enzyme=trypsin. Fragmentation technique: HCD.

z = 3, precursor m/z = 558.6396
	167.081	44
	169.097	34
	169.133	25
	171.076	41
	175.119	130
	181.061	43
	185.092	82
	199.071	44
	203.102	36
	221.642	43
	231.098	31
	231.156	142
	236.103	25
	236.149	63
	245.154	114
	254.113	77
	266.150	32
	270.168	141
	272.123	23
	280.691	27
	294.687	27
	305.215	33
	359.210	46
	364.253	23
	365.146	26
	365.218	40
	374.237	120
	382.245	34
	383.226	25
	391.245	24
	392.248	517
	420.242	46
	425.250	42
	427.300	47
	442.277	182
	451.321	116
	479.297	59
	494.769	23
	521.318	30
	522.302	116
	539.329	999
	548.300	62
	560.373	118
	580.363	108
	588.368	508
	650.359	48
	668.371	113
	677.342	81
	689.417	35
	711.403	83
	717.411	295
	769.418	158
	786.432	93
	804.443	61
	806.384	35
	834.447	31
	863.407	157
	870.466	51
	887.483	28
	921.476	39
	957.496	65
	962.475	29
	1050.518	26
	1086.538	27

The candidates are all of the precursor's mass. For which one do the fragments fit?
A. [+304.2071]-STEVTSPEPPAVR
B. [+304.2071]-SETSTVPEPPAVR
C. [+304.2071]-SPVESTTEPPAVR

C fits best.

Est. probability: 0.99
Fragment matches: internal-PA at 169.10; y1+ at 175.12; internal-TT-H2O at 185.09; internal-TT at 203.10; y4++ at 221.64; internal-TE at 231.10; internal-PPA at 266.15; y5++ at 270.17; tag ion at 305.22; a1+ at 364.25; internal-PPAV at 365.22; b1+ at 392.25; y4-NH3+ at 425.25; y4+ at 442.28; y5-NH3+ at 522.30; y5+ at 539.33; a3+ at 560.37; b3+ at 588.37; y6-H2O+ at 650.36; y6+ at 668.37; a4+ at 689.42; b4+ at 717.41; y7+ at 769.42; b5-H2O+ at 786.43; b5+ at 804.44; y8+ at 870.47; b6-H2O+ at 887.48; y9+ at 957.50; y10+ at 1086.54
Probable co-eluting peptide: [+304.2071]-DQEEGVMEK[+304.2071], 3+, precursor 558.30. Ions: y1+ at 451.32; b2+ at 548.30; y2+ at 580.36; b3+ at 677.34; y3+ at 711.40; b4+ at 806.38; b5+ at 863.41; b6+ at 962.48